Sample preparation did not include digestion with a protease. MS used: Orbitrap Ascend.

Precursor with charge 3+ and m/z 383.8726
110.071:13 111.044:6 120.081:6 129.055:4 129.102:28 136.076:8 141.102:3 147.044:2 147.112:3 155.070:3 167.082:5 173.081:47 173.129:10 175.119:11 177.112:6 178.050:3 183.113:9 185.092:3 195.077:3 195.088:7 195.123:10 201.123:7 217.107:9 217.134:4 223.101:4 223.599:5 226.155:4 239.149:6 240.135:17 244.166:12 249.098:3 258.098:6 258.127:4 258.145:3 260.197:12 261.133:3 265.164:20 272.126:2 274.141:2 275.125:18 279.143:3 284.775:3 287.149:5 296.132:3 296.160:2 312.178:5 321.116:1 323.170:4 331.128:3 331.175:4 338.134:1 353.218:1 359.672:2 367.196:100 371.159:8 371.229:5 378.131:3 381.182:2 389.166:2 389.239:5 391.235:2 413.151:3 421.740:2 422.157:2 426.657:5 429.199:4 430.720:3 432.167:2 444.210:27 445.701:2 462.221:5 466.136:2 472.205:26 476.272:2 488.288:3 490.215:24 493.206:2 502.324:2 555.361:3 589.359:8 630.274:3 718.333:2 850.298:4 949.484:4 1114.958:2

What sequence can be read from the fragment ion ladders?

Precursor at m/z 383.8726 and 3+, hence neutral mass 1148.596 Da.

y fragments, read from the C-terminus, starting with one water and one proton (19.018):
y2 260.197: +241.179 = a gap consistent with K + L/I
y3 389.239: +129.042 = E
y4 502.324: +113.085 = L/I
y5 589.359: +87.035 = S
Gap between the last y ion and the whole peptide (MH+): 560.24 = a stretch of undetermined residues

b fragments, read from the N-terminus, starting with one proton (1.007):
b2 275.125: +274.118 = perhaps H + H
b3 389.166: +114.041 = N
b4 490.215: +101.049 = T

Between the cleavages of b 490.215 and y 589.359, by the precursor mass: 71.04 = A

These singly charged ions give only part of the sequence: [gap 274.118]NTASLE[gap 241.179]. I and L are not distinguished.

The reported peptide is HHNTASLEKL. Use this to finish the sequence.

Gap 274.118 -> HH (274.118)
Gap 241.179 -> KL (241.179)
Peptide mass: 1148.594 Da (calculated).

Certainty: 99%
Assigned peaks: 110.07 -> immonium H, 195.09 -> b3^2, 195.12 -> y3^2, 260.20 -> y2, 272.13 -> b5-H2O^2, 275.13 -> b2, 371.16 -> b3-H2O, 371.23 -> y3-H2O, 389.17 -> b3, 389.24 -> y3, 462.22 -> a4, 472.21 -> b4-H2O, 490.22 -> b4, 502.32 -> y4, 589.36 -> y5, 630.27 -> b6-H2O